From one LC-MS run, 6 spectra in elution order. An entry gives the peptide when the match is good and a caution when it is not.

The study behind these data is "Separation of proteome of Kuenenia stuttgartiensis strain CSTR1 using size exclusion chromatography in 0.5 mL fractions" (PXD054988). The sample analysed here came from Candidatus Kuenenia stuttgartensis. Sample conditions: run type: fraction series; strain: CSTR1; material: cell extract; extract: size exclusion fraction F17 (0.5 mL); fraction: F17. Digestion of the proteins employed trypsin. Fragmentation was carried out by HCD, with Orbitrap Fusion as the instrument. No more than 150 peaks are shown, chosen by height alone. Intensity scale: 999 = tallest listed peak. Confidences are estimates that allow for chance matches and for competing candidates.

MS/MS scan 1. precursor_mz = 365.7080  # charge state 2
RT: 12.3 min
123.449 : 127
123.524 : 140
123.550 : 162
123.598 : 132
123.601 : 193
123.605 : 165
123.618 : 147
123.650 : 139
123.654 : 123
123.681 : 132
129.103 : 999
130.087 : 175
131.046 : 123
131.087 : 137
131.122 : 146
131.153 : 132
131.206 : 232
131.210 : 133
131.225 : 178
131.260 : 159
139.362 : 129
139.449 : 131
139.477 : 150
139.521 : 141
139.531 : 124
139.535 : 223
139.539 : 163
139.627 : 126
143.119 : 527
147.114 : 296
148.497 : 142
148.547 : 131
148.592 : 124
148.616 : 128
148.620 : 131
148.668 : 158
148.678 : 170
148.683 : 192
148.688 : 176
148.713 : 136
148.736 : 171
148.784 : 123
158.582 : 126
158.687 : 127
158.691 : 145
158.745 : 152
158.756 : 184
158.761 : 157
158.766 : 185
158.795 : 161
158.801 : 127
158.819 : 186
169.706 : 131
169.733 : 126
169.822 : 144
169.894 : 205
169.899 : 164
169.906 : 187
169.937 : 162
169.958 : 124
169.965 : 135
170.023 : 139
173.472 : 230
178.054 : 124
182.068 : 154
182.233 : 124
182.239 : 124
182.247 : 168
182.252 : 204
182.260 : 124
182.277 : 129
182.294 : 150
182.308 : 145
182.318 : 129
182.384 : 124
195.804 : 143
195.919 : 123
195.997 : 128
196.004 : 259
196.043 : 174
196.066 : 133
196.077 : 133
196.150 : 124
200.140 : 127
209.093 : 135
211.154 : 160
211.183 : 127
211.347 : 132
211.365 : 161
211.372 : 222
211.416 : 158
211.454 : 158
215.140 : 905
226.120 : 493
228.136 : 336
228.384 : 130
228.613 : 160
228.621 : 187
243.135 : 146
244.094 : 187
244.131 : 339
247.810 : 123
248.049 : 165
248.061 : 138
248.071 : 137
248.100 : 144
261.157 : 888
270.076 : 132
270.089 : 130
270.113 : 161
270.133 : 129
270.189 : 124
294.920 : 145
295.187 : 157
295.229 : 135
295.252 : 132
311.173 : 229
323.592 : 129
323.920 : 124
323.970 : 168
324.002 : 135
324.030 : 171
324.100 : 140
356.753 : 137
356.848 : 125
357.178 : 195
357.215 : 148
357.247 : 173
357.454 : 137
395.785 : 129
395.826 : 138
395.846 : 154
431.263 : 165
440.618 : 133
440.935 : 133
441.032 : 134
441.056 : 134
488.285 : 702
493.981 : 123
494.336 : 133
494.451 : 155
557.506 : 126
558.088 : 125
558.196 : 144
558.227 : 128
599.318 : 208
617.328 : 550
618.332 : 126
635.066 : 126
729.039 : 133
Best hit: IEGGLNK
Est. probability: 0.95
Other candidates: nothing close
PTMs: none; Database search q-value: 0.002; Neutral mass: 729.401 Da
Interpreted peaks: 129.103 is y1-H2O, 130.087 is y1-NH3, 147.114 is y1, 215.140 is a2, 228.136 is internal GGL, 243.135 is b2, 244.094 is internal EGG, 244.131 is y2-NH3, 261.157 is y2, 357.178 is b4, 357.215 is y3-NH3, 431.263 is y4, 488.285 is y5, 599.318 is y6-H2O, 617.328 is y6, 618.332 is y6+i

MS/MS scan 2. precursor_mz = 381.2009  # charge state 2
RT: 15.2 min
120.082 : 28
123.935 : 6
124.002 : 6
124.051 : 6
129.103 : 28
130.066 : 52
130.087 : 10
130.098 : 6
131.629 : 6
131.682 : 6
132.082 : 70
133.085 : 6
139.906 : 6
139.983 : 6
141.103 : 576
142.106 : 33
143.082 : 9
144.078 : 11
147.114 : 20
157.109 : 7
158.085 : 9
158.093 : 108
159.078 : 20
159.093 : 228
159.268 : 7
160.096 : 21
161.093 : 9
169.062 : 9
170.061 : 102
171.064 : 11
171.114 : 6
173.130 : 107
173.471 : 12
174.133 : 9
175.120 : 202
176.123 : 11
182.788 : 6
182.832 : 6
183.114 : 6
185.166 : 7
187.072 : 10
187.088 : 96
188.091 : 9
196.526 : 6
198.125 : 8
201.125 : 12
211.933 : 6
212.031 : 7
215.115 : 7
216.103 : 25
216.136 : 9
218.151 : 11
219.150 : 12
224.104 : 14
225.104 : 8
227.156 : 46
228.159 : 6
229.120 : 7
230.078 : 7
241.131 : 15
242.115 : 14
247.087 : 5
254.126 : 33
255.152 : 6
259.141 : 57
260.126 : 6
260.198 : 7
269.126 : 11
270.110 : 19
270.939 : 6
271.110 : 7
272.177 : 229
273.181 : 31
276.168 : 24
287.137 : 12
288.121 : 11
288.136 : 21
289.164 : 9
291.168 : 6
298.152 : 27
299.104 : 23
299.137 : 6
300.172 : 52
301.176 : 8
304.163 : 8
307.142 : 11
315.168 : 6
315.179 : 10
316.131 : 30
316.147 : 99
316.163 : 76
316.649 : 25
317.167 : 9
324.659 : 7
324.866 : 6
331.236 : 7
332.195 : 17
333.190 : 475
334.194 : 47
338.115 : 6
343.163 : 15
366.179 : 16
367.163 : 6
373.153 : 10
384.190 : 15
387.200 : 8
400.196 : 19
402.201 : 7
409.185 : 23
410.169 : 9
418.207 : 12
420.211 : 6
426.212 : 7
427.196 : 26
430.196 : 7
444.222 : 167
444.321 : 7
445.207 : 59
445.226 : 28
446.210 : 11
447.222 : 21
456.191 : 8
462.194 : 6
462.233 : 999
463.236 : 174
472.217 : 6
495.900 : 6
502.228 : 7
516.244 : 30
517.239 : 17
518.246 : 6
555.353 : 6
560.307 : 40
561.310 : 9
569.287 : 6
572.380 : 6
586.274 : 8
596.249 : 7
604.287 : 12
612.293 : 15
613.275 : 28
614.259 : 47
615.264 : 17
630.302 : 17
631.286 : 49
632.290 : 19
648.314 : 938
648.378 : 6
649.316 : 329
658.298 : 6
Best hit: none found
Neutral mass: 760.387 Da

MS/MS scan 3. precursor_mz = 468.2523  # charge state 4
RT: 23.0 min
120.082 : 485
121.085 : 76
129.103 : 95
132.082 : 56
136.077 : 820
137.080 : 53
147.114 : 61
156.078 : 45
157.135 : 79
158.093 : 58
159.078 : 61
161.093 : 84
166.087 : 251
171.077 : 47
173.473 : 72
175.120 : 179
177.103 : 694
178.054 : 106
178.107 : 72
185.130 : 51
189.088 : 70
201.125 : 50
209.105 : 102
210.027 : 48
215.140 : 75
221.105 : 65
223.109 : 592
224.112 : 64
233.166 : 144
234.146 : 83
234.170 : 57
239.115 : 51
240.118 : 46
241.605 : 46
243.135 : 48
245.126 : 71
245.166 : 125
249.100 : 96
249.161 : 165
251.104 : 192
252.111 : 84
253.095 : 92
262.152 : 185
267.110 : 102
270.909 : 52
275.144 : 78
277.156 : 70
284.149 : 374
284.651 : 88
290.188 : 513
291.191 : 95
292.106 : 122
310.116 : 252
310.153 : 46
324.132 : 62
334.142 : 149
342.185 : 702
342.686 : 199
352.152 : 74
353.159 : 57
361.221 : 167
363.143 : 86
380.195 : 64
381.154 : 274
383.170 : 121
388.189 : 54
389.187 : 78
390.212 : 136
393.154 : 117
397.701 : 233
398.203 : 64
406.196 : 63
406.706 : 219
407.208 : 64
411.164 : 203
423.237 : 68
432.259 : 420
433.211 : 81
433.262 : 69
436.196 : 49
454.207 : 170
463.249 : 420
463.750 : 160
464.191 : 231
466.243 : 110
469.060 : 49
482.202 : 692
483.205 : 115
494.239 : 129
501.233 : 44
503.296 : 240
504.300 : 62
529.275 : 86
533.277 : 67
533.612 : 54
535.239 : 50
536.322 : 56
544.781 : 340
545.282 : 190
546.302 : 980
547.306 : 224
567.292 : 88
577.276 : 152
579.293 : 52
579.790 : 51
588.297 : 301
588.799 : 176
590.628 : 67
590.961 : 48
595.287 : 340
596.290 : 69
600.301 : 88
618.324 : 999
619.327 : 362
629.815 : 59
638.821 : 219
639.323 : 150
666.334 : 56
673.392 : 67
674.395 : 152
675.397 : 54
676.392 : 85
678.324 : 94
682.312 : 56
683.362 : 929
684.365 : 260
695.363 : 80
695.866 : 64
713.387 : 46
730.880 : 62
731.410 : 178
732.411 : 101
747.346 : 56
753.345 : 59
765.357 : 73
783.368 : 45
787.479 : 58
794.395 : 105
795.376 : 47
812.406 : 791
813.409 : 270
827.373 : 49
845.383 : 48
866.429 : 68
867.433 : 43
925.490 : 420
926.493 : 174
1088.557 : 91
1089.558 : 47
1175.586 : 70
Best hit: none found
Neutral mass: 1868.980 Da
Some peaks fit a peptide that may have been co-isolated: TGDHAITSYLEHNAVSR, 4+, precursor 468.48. Ions: 159.078 is b2, 175.120 is y1, 262.152 is y2, 361.221 is y3, 411.164 is b4, 432.259 is y4, 482.202 is b5, 546.302 is y5, 595.287 is b6, 683.362 is y6, 783.368 is b8, 812.406 is y7, 925.490 is y8, 1175.586 is y10

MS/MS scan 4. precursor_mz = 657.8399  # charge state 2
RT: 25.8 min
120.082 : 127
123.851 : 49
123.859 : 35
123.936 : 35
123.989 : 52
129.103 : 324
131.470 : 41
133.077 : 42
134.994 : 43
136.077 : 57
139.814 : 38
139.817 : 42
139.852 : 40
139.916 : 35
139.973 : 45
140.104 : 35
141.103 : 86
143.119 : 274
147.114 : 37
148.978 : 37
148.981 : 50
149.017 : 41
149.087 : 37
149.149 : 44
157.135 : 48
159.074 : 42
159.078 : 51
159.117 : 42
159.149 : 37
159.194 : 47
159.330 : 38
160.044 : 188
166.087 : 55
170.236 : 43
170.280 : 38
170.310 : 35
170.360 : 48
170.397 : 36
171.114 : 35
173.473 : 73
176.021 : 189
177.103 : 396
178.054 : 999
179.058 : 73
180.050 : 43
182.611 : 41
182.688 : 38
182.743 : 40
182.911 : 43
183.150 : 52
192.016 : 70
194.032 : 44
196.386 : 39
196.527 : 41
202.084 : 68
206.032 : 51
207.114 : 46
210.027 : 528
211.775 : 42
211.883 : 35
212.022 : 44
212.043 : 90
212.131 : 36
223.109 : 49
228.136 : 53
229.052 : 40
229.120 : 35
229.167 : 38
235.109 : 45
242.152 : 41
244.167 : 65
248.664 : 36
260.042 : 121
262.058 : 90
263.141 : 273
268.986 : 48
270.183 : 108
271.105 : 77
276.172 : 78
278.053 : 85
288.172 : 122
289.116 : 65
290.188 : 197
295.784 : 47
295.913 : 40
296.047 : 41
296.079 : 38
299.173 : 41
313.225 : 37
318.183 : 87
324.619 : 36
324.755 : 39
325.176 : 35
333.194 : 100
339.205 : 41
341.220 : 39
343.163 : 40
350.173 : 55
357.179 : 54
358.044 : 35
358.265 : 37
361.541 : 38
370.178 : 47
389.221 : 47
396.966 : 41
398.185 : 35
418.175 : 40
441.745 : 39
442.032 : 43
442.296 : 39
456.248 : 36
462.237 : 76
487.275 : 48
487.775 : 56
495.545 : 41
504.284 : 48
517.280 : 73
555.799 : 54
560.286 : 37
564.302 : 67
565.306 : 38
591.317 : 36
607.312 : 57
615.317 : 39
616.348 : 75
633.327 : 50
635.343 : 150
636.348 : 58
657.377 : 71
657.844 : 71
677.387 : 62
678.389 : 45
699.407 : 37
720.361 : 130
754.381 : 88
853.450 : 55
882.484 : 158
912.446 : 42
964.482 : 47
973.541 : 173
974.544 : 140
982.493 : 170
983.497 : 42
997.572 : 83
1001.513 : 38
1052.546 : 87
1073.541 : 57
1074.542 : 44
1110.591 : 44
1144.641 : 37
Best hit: unidentified
Neutral mass: 1313.665 Da

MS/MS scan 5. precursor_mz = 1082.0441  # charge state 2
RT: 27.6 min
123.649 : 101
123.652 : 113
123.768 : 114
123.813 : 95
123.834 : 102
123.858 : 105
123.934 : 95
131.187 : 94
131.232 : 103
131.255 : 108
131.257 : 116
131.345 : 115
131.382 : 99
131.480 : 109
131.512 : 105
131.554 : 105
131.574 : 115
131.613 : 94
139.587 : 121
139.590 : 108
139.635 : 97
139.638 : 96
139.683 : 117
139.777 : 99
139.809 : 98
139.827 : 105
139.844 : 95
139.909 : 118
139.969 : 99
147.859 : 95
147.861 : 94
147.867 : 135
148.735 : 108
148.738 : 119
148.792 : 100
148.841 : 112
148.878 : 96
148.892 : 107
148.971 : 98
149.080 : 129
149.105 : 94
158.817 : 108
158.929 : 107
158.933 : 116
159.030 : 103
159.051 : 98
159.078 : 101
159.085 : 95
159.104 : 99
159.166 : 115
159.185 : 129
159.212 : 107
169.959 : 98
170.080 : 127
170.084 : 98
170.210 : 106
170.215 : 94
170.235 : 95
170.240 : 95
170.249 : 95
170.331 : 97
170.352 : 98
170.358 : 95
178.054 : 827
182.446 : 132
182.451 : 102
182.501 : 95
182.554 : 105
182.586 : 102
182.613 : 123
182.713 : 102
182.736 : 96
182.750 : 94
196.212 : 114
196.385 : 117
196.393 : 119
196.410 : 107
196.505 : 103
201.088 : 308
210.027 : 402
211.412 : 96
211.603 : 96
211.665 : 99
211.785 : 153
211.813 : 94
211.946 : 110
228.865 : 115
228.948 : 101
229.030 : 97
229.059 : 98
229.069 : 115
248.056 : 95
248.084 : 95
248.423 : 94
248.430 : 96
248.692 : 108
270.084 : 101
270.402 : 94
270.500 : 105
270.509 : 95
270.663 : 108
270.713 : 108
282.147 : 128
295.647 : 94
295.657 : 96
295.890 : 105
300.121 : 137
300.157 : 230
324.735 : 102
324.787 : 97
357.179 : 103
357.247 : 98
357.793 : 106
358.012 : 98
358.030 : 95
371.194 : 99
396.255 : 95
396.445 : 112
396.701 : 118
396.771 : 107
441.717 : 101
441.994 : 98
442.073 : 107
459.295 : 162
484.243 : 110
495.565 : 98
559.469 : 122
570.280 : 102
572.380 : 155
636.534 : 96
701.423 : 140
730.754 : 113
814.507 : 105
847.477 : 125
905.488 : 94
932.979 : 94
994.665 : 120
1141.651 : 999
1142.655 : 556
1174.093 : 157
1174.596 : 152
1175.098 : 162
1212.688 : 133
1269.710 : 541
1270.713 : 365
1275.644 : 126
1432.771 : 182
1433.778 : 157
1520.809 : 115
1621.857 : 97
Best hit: no reliable match
Neutral mass: 2162.074 Da

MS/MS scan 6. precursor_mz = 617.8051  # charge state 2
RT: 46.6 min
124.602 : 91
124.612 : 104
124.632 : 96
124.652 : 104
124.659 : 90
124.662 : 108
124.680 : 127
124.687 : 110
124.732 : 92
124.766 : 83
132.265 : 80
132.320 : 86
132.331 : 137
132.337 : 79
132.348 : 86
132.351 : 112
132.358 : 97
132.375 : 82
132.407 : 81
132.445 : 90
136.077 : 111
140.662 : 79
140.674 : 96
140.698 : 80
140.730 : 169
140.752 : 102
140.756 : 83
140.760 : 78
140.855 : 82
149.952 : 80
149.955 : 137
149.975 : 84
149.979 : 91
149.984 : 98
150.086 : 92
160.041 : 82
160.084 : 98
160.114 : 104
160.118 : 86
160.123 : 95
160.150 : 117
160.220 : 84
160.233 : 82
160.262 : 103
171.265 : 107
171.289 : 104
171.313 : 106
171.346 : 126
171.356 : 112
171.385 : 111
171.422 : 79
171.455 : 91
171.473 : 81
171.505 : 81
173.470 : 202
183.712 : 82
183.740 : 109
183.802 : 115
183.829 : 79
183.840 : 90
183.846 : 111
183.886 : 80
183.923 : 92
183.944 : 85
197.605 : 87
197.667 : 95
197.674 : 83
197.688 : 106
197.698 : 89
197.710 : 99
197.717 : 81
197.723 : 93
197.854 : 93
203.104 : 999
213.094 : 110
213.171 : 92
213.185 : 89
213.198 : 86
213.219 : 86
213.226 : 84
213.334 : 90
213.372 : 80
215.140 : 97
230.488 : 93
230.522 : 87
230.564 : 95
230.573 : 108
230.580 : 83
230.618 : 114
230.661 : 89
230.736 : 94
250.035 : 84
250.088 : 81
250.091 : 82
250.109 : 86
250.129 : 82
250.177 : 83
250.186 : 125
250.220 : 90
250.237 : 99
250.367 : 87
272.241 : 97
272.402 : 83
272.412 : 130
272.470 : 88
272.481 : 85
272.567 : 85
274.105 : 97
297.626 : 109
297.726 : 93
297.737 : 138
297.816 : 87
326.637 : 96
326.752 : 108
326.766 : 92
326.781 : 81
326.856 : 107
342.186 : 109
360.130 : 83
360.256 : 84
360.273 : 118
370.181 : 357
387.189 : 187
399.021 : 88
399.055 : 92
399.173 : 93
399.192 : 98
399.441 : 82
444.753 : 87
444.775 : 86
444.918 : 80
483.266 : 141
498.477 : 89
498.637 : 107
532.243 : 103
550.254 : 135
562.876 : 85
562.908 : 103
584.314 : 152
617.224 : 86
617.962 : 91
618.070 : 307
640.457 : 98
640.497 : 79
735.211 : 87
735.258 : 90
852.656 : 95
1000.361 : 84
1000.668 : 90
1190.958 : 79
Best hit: no peptide assigned
Neutral mass: 1233.596 Da